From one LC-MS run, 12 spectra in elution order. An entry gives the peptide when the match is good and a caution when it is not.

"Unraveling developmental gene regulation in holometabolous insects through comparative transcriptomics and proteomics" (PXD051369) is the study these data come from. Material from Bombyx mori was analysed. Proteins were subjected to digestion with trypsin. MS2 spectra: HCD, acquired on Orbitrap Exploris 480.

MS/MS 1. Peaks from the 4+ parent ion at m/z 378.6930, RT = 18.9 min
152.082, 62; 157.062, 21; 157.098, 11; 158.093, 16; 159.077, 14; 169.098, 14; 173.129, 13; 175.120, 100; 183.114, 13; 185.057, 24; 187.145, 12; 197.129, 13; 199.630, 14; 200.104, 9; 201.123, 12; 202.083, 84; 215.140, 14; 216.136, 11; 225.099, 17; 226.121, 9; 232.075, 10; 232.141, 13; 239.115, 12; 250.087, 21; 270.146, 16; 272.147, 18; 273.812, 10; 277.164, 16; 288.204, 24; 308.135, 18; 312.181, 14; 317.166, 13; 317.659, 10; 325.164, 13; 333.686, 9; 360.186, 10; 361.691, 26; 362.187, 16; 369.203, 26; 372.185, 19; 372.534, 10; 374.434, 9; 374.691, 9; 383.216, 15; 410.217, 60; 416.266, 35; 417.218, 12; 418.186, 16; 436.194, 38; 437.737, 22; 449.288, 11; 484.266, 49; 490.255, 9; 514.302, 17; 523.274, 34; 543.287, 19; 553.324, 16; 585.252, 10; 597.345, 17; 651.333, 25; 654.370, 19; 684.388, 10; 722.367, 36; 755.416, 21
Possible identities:
#1 (ac)-HQQPSHTTHQIR (prob. 0.85)
Formula: C63H98N24O20; Precursor error: +2.6 ppm; Protein: 97 kDa heat shock protein (101745384, A0A8R2C6R9); Measured neutral mass: 1510.743 Da
Fragment annotation:
m/z 175.12: y(1)
m/z 152.08: a(1)
m/z 436.19: b(3)
m/z 416.27: y(3)
m/z 369.20: y(6)-18^2+
m/z 288.20: y(2)
m/z 437.74: y(7)-18^2+
m/z 755.42: y(6)
m/z 654.37: y(5)
m/z 308.14: b(2)
m/z 553.32: y(4)
m/z 158.09: y(1)-17
m/z 277.16: y(4)^2+
m/z 418.19: b(3)-18
m/z 374.43: prec-17^4+
m/z 490.26: y(8)^2+

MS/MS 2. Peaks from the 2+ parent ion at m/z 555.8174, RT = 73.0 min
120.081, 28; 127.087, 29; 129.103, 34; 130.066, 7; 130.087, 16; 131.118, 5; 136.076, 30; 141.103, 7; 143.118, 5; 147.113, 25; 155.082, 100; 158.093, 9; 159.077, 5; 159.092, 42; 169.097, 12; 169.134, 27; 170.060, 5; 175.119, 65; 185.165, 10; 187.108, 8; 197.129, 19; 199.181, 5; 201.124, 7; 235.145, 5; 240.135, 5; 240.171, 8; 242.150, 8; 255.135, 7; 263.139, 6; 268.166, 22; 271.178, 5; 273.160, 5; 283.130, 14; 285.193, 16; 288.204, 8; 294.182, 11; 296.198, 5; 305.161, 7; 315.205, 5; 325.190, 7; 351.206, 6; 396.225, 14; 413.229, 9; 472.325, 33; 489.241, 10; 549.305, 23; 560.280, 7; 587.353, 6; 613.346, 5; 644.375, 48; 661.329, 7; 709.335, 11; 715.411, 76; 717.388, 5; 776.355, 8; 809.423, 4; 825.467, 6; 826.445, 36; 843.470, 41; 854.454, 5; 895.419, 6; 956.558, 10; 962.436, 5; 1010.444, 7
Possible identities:
#1 (+26)-AGLQAGDALIR (prob. 0.90)
Precursor error: +0.8 ppm; Protein: PDZ and LIM domain protein Zasp (A0A8R2R3L2); Measured neutral mass: 1109.620 Da
Fragment annotation:
m/z 155.08: b(2)
m/z 715.41: y(7)
m/z 175.12: y(1)
m/z 644.38: y(6)
m/z 843.47: y(8)
m/z 826.45: y(8)-17
m/z 472.33: y(4)
m/z 127.09: a(2)
m/z 268.17: b(3)
m/z 396.23: b(4)
m/z 294.18: y(5)^2+
m/z 956.56: y(9)
m/z 158.09: y(1)-17
m/z 413.23: y(8)-18^2+
m/z 242.15: int. LQ
m/z 288.20: y(2)
m/z 240.17: a(3)
m/z 825.47: y(8)-18
m/z 587.35: y(5)
m/z 271.18: y(2)-17

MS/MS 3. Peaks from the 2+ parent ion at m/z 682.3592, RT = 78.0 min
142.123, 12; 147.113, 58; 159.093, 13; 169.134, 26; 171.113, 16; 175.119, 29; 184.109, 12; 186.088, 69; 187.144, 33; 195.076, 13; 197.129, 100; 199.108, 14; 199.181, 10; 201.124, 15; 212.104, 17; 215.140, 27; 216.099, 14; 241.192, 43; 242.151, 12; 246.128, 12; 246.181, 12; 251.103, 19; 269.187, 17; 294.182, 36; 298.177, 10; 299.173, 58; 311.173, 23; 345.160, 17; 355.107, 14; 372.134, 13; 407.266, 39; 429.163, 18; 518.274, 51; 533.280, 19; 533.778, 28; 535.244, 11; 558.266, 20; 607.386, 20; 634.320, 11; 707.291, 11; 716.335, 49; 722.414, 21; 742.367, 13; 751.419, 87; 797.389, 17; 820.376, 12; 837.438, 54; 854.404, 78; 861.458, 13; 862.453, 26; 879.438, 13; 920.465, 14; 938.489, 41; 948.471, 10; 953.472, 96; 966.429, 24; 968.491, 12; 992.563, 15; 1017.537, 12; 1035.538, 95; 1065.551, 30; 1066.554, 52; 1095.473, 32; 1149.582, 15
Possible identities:
#1 LTNPTN(deam)DTVLFK (prob. 0.99)
Formula: C61H98N14O21; Precursor error: +0.5 ppm; Measured neutral mass: 1362.704 Da
Fragment annotation:
m/z 197.13: b(2)-18
m/z 1035.54: y(9)
m/z 147.11: y(1)
m/z 837.44: y(7)
m/z 518.27: y(9)^2+
m/z 938.49: y(8)
m/z 407.27: y(3)
m/z 294.18: y(2)
m/z 187.14: a(2)
m/z 215.14: b(2)
m/z 311.17: b(3)-18
m/z 722.41: y(6)
m/z 607.39: y(5)
m/z 429.16: int. PTN(deam)D
m/z 1149.58: y(10)
m/z 1017.54: y(9)-18

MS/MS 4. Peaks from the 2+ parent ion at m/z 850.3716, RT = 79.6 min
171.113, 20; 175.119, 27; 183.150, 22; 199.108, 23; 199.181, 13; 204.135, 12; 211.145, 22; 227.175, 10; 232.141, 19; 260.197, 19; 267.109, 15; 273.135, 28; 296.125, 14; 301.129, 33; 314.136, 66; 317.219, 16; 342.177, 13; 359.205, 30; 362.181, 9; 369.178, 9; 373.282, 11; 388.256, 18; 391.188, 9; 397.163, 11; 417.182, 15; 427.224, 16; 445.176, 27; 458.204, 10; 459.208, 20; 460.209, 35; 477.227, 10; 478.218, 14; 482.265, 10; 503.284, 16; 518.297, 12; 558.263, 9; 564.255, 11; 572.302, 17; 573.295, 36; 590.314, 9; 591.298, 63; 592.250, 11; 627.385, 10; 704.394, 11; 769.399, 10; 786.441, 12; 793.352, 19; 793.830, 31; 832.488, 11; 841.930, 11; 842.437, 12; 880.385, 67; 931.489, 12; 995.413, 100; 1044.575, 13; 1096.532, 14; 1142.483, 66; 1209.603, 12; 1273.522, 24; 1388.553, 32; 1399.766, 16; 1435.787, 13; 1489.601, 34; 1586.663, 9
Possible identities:
#1 IPTDMFN(deam)SSDTMPSR (prob. 0.99)
Formula: C70H110N18O27S2; Precursor error: +3.4 ppm; Measured neutral mass: 1698.729 Da
Fragment annotation:
m/z 995.41: y(9)
m/z 880.39: y(8)
m/z 1142.48: y(10)
m/z 314.14: int. PTD
m/z 591.30: y(5)
m/z 1489.60: y(13)
m/z 1388.55: y(12)
m/z 793.83: y(14)^2+
m/z 359.21: y(3)
m/z 175.12: y(1)
m/z 445.18: int. PTDM
m/z 1273.52: y(11)
m/z 199.11: int. PT
m/z 183.15: a(2)
m/z 211.15: b(2)
m/z 171.11: int. PT-28
m/z 793.35: y(7)
m/z 427.22: b(4)
m/z 417.18: int. TMPS
m/z 296.13: int. PTD-18
m/z 342.18: y(3)-17
m/z 592.25: int. PTDMF
m/z 1586.66: y(14)
m/z 558.26: b(5)

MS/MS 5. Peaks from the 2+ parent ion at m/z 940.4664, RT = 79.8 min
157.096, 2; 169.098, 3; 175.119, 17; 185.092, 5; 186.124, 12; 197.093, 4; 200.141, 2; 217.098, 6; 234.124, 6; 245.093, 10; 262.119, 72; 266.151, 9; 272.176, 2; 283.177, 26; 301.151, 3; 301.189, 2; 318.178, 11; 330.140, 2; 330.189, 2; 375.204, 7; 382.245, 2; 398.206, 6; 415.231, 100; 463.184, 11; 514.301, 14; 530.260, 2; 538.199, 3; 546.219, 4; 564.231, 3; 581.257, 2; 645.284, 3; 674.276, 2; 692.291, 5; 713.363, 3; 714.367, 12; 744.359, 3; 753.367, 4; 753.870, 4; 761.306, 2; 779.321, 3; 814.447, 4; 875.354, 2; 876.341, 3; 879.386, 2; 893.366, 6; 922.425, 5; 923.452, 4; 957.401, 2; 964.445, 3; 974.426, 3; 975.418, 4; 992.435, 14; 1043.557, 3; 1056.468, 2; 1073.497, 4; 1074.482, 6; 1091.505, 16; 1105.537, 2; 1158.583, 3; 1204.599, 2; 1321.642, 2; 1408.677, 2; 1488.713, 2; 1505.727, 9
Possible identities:
#1 FNIPSYDTQSNVVPK(cam)N (prob. 0.75)
Measured neutral mass: 1878.918 Da
Fragment annotation:
m/z 415.23: y(3)
m/z 262.12: b(2)
m/z 283.18: int. PK(cam)
m/z 514.30: y(4)
m/z 318.18: y(2)
m/z 463.18: int. PSYD
m/z 245.09: b(2)-17
m/z 1505.73: y(13)
m/z 375.20: b(3)
m/z 398.21: y(3)-17
m/z 234.12: a(2)
m/z 185.09: int. PS
m/z 692.29: int. PSYDTQ
m/z 753.87: y(13)^2+ isotope
m/z 753.37: y(13)^2+
m/z 814.45: y(7)
m/z 1158.58: y(10)
m/z 1043.56: y(9)
m/z 301.15: y(2)-17
m/z 564.23: int. PSYDT
m/z 744.36: y(13)-18^2+
m/z 1488.71: y(13)-17
m/z 330.14: int. QSN
m/z 1408.68: y(12)
m/z 1321.64: y(11)
m/z 157.10: int. PS-28
m/z 382.25: int. VPK(cam)

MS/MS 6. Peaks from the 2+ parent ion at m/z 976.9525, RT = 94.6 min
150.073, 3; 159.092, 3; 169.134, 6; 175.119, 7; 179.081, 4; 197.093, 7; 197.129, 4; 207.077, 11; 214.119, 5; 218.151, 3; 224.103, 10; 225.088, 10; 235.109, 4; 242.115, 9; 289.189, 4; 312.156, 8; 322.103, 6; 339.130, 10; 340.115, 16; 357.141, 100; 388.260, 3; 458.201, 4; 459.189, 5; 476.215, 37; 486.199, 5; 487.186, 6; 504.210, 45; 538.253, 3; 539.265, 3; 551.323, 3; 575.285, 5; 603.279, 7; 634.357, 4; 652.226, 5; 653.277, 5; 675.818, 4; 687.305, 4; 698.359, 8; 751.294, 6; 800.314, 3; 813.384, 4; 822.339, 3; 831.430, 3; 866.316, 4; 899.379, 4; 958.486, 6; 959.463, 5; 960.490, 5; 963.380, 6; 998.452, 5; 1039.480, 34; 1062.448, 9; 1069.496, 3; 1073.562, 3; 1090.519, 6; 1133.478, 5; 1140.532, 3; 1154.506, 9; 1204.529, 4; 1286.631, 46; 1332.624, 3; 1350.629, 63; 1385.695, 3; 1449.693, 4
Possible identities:
#1 (ac)-QADFVPVDPEDM(ox)YVAAK (prob. 0.80)
Measured neutral mass: 1951.890 Da
Fragment annotation:
m/z 357.14: b(3)
m/z 1350.63: y(12)
m/z 1286.63: y(12)-64
m/z 504.21: b(4)
m/z 476.22: a(4)
m/z 1039.48: y(9)
m/z 340.12: b(3)-17
m/z 339.13: b(3)-18
m/z 224.10: b(2)-18
m/z 225.09: b(2)-17
m/z 1154.51: y(10)
m/z 242.12: b(2)
m/z 312.16: int. PVD
m/z 698.36: y(6)
m/z 603.28: b(5)
m/z 169.13: int. VP-28
m/z 487.19: b(4)-17
m/z 751.29: int. PEDM(ox)YV
m/z 653.28: int. PVDPED
m/z 214.12: a(2)
m/z 486.20: b(4)-18
m/z 575.29: a(5)
m/z 652.23: int. PEDM(ox)Y
m/z 634.36: y(6)-64
m/z 197.13: int. VP
m/z 813.38: y(7)
m/z 289.19: y(3)
m/z 675.82: y(12)^2+
m/z 1449.69: y(13)
m/z 551.32: y(5)
m/z 1385.70: y(13)-64
m/z 538.25: int. PVDPE
m/z 1140.53: b(10)
m/z 388.26: y(4)
m/z 1332.62: y(12)-18
m/z 218.15: y(2)

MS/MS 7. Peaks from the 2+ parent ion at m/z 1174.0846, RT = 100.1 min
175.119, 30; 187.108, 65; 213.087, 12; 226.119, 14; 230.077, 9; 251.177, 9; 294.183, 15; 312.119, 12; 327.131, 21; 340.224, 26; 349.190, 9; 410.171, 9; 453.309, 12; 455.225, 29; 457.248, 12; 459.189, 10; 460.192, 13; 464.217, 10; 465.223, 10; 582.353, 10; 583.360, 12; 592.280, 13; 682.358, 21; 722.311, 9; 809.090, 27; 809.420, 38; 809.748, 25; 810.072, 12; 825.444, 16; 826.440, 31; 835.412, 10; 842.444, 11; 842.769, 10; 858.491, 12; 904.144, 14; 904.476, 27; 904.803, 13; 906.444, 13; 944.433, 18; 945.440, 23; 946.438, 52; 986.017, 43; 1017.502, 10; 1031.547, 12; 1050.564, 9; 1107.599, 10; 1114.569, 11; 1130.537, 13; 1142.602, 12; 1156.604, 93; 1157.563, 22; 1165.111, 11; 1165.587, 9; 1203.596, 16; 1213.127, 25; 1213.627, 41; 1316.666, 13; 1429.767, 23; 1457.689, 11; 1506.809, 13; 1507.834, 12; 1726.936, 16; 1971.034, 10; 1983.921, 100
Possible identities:
#1 DNYNNPTVLITEN(deam)GVSQAAGLR (prob. 0.70)
Measured neutral mass: 2346.155 Da
Fragment annotation:
m/z 175.12: y(1)
m/z 1429.77: y(14)
m/z 1726.94: y(17)
m/z 1203.60: y(12)
m/z 230.08: b(2)

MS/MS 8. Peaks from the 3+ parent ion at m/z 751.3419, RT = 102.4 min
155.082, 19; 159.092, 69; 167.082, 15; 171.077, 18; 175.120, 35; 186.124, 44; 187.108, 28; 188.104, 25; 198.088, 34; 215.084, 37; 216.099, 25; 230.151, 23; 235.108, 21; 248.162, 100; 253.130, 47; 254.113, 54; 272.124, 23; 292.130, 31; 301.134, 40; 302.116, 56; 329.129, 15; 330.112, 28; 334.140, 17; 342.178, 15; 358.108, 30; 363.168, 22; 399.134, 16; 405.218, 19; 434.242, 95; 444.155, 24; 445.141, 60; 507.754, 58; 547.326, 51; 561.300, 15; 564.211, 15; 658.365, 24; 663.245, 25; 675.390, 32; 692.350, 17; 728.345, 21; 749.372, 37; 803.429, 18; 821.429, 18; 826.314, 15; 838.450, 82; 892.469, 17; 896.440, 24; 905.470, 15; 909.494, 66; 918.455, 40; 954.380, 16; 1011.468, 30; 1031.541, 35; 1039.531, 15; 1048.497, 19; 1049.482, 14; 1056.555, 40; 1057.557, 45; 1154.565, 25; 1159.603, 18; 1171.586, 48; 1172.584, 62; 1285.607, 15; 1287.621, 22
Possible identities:
#1 YGQNC(cam)LVQFEDFGNANAFR as its M+2 isotope (prob. 0.85)
Formula: C99H140N28O31S; Protein: Malic enzyme (100101182, A0A8R2GBT1); Measured neutral mass: 2251.004 Da (M+2 peak)
Fragment annotation:
m/z 749.37: y(7)
m/z 175.12: y(1)
m/z 1011.47: y(9)
m/z 896.44: y(8)
m/z 692.35: y(6)

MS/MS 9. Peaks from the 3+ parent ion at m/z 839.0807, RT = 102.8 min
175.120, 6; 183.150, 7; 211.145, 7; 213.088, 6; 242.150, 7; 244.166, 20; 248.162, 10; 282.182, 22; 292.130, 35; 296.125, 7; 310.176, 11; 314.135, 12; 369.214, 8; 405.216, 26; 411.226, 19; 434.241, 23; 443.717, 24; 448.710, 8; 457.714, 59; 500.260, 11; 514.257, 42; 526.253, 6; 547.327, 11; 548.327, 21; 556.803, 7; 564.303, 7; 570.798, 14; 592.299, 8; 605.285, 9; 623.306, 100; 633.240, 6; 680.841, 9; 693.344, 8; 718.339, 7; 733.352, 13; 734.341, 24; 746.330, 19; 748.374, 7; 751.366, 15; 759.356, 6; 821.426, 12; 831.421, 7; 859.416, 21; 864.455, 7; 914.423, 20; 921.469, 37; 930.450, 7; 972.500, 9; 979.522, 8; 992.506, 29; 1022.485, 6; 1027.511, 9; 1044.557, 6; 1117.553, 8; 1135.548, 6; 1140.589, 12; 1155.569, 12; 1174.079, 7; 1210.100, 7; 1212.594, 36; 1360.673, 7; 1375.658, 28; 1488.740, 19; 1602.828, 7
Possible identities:
#1 PALSFC(cam)THLLYGYAGIQPDTYK (prob. 0.99)
Formula: C117H171N27O33S; Precursor error: -2.0 ppm; Measured neutral mass: 2514.220 Da
Fragment annotation:
m/z 623.31: y(5)
m/z 457.71: b(8)^2+
m/z 514.26: b(9)^2+
m/z 921.47: y(8)
m/z 1212.59: y(11)
m/z 292.13: int. GYA
m/z 992.51: y(9)
m/z 1375.66: y(12)
m/z 405.22: int. YAGI
m/z 734.34: y(6)-17
m/z 282.18: b(3)
m/z 914.42: b(8)
m/z 1488.74: y(13)
m/z 411.23: y(3)
m/z 751.37: y(6)
m/z 570.80: b(10)^2+
m/z 733.35: y(6)-18
m/z 314.14: int. PDT
m/z 1140.59: b(10)
m/z 1155.57: y(10)
m/z 310.18: y(2)
m/z 1027.51: b(9)
m/z 680.84: b(12)^2+
m/z 369.21: b(4)
m/z 448.71: b(8)-18^2+
m/z 242.15: int. IQ
m/z 1174.08: y(20)^2+
m/z 296.13: int. PDT-18
m/z 1360.67: b(12)
m/z 864.46: y(7)
m/z 759.36: b(7)-18
m/z 526.25: y(4)
m/z 213.09: int. PD

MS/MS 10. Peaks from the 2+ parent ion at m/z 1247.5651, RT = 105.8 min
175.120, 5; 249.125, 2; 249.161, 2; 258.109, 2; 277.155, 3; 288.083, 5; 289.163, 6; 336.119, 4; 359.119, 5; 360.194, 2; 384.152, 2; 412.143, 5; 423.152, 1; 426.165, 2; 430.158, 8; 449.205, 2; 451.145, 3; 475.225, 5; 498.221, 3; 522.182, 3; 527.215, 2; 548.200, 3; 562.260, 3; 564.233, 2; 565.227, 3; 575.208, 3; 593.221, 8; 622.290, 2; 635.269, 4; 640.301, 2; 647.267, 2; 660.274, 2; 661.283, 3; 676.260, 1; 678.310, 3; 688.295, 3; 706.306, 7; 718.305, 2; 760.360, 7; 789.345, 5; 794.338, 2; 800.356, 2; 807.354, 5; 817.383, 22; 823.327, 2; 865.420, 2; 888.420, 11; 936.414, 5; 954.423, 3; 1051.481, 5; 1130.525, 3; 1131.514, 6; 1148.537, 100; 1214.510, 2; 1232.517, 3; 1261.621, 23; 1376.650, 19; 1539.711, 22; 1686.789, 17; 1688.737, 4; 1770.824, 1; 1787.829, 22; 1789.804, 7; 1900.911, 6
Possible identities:
#1 AADGDYLTFYDIPYAGPTSGENR as its M+1 isotope (prob. 0.99)
Formula: C111H157N27O39; Protein: Carboxylesterase ae27 (101742710, H9IX58); Measured neutral mass: 2493.116 Da (M+1 peak)
Fragment annotation:
m/z 1148.54: y(11)
m/z 1261.62: y(12)
m/z 817.38: y(8)
m/z 1787.83: y(16)
m/z 1539.71: y(14)
m/z 1376.65: y(13)
m/z 1686.79: y(15)
m/z 888.42: y(9)
m/z 430.16: b(5)
m/z 593.22: b(6)
m/z 760.36: y(7)
m/z 706.31: b(7)
m/z 289.16: y(2)
m/z 1900.91: y(17)
m/z 1131.51: y(11)-17
m/z 936.41: b(9)-18
m/z 288.08: int. DGD
m/z 789.35: b(8)-18
m/z 175.12: y(1)
m/z 412.14: b(5)-18
m/z 807.35: b(8)
m/z 1051.48: y(10)
m/z 359.12: int. ADGD
m/z 475.23: y(4)
m/z 336.12: int. GDY
m/z 565.23: a(6)
m/z 678.31: a(7)
m/z 1232.52: b(11)
m/z 954.42: b(9)
m/z 451.15: int. DGDY
m/z 562.26: y(5)
m/z 277.16: int. YL
m/z 575.21: b(6)-18
m/z 688.30: b(7)-18
m/z 1130.53: y(11)-18
m/z 527.22: int. TFYD
m/z 449.21: int. GDYL
m/z 800.36: y(8)-17
m/z 249.16: int. YL-28
m/z 249.13: int. TF
m/z 258.11: b(3)
m/z 426.17: int. FYD
m/z 1214.51: b(11)-18

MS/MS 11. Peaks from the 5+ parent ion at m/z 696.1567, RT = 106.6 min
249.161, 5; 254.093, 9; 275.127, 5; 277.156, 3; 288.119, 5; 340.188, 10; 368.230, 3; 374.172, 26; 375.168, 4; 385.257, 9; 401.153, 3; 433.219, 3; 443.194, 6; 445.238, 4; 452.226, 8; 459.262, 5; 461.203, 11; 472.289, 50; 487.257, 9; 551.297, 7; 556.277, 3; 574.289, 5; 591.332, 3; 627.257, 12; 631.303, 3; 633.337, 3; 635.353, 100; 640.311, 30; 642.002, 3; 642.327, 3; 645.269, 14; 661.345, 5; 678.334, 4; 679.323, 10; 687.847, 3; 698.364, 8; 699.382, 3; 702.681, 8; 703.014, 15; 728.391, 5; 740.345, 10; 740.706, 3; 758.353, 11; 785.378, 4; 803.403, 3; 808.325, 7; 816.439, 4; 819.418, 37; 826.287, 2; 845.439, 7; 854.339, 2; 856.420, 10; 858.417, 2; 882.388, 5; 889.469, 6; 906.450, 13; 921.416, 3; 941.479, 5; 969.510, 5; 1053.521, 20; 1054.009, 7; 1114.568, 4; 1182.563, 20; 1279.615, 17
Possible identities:
#1 DVADRLDALTGELPQFEHLTSEATHHATMLR as its M+2 isotope (prob. 0.85)
Formula: C149H236N44O50S; Protein: Laminin subunit alpha (A0A8R2LYW9); Measured neutral mass: 3475.747 Da (M+2 peak)
Fragment annotation:
m/z 1053.52: y(18)^2+
m/z 703.01: y(18)^3+ isotope
m/z 856.42: b(8)
m/z 702.68: y(18)^3+
m/z 452.23: y(12)^3+
m/z 728.39: y(6)
m/z 969.51: b(9)
m/z 785.38: b(7)
m/z 591.33: y(5)
m/z 858.42: y(15)-18^2+

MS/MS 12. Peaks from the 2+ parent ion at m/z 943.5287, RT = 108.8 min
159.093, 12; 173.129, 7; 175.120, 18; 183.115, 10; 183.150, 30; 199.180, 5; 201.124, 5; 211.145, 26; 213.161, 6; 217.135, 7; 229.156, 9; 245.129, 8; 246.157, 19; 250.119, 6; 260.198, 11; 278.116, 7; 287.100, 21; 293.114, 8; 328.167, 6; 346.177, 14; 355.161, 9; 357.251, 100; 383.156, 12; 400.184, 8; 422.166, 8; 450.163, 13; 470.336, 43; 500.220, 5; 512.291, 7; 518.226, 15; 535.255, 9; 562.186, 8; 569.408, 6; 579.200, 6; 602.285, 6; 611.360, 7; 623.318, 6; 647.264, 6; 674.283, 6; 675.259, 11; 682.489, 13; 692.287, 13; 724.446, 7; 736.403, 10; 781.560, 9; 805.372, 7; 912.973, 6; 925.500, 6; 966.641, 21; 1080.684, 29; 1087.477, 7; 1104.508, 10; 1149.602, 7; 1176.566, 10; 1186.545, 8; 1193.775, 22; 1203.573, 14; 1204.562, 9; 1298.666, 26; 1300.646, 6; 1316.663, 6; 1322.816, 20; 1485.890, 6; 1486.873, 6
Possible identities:
#1 LN(deam)GNYELNGQVLVLPIK as its M+1 isotope (prob. 0.85)
Formula: C86H141N21O26; Protein: Odorant binding protein (fmxg18C17, C4TQH4); Measured neutral mass: 1885.043 Da (M+1 peak)
Fragment annotation:
m/z 357.25: y(3)
m/z 470.34: y(4)
m/z 183.15: int. LP-28
m/z 1080.68: y(10)
m/z 211.15: int. LP
m/z 1298.67: b(12)-18
m/z 1193.78: y(11)
m/z 287.10: int. N(deam)GN
m/z 966.64: y(9)
m/z 1322.82: y(12)
m/z 1203.57: b(11)
m/z 692.29: b(6)
m/z 682.49: y(6)
m/z 450.16: int. N(deam)GNY
m/z 383.16: b(4)-17
m/z 260.20: y(2)
m/z 675.26: b(6)-17
m/z 1104.51: b(10)
m/z 781.56: y(7)
m/z 400.18: b(4)
m/z 1186.55: b(11)-17
m/z 293.11: int. YE
m/z 805.37: b(7)
m/z 278.12: int. NY
m/z 1087.48: b(10)-17
m/z 569.41: y(5)
m/z 674.28: b(6)-18
m/z 1485.89: y(13)
m/z 250.12: int. NY-28
m/z 213.16: int. VL
m/z 1316.66: b(12)
m/z 201.12: a(2)